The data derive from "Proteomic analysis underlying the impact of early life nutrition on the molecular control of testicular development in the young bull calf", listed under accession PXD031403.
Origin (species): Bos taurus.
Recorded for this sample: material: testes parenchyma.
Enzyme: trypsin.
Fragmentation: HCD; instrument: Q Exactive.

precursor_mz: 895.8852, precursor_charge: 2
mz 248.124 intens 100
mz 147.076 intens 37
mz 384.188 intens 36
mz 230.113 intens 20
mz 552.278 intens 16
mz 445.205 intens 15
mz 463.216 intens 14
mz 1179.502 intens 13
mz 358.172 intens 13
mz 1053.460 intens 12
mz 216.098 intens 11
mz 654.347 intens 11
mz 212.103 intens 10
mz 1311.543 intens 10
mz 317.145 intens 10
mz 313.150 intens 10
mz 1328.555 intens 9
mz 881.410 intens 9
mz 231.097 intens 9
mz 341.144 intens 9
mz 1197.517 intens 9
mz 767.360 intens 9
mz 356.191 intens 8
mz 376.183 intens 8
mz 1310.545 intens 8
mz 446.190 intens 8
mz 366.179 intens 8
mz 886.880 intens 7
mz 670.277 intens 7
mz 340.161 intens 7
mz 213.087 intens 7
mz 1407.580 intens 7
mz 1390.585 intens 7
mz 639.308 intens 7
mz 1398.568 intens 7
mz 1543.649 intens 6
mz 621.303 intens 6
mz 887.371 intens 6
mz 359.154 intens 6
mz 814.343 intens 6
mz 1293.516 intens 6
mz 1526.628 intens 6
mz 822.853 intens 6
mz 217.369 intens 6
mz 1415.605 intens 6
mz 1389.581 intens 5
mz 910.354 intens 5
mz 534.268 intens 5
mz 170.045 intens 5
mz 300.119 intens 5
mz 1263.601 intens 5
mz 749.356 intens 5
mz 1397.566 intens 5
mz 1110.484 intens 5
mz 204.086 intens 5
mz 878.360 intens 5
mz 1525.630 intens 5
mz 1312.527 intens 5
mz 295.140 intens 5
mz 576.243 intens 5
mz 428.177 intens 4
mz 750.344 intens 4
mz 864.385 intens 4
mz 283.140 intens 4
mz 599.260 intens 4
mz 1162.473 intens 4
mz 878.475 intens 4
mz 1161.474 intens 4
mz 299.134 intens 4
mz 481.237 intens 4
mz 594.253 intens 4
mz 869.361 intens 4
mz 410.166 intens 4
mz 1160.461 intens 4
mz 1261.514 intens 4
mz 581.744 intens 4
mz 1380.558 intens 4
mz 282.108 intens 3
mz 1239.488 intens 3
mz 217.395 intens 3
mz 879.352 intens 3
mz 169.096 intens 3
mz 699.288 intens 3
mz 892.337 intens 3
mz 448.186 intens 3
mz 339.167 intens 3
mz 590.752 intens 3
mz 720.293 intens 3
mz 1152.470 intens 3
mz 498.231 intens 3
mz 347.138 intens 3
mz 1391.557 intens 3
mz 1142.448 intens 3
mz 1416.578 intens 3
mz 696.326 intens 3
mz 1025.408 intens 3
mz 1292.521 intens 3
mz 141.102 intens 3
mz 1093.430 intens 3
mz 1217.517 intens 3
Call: APNTPASGANGDGSMSQTQ 99%
Modified residues: none; Chemical formula: C69H111N23O31S; Calculated monoisotopic mass: 1789.7537 Da; Error: +1.2 ppm; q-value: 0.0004; From protein: Protease 1 (P15636); Residues: 287-305; Neutral mass: 1789.756 Da; Termini: one end was not made by the enzyme; Order taken from the database: A1-P2, G11-D12
Ions assigned: 141.102: a2, 147.076: y1, 169.096: b2, 212.103: internal PN, 216.098: internal NT, 230.113: y2-H2O, 231.097: y2-NH3, 248.124: y2, 283.140: b3, 295.140: internal PNT-H2O, 299.134: internal SQT-H2O, 313.150: internal PNT, 317.145: internal SQT, 347.138: internal MSQ, 356.191: a4, 358.172: y3-H2O, 359.154: y3-NH3, 366.179: b4-H2O, 376.183: y3, 384.188: b4, 445.205: y4-H2O, 446.190: y4-NH3, 448.186: internal MSQT, 463.216: y4, 481.237: b5, 498.231: internal PASGAN, 534.268: b6-H2O, 552.278: b6, 576.243: y5-H2O, 594.253: y5, 621.303: b7-H2O, 639.308: b7, 696.326: b8, 720.293: y7-H2O, 749.356: b9-H2O, 750.344: b9-NH3, 767.360: b9, 864.385: b10-NH3, 881.410: b10, 886.880: parent-H2O²⁺, 887.371: parent-NH3²⁺, 892.337: y9-H2O, 910.354: y9, 1053.460: b12, 1110.484: b13, 1152.470: y12, 1179.502: b14-H2O, 1197.517: b14, 1239.488: y13, 1292.521: y14-H2O, 1293.516: y14-NH3, 1310.545: y14, 1311.543: b15-NH3, 1328.555: b15, 1389.581: y15-H2O, 1390.585: y15-H2O 13C, 1397.566: b16-H2O, 1398.568: b16-NH3, 1407.580: y15, 1415.605: b16, 1525.630: b17-H2O, 1526.628: b17-NH3, 1543.649: b17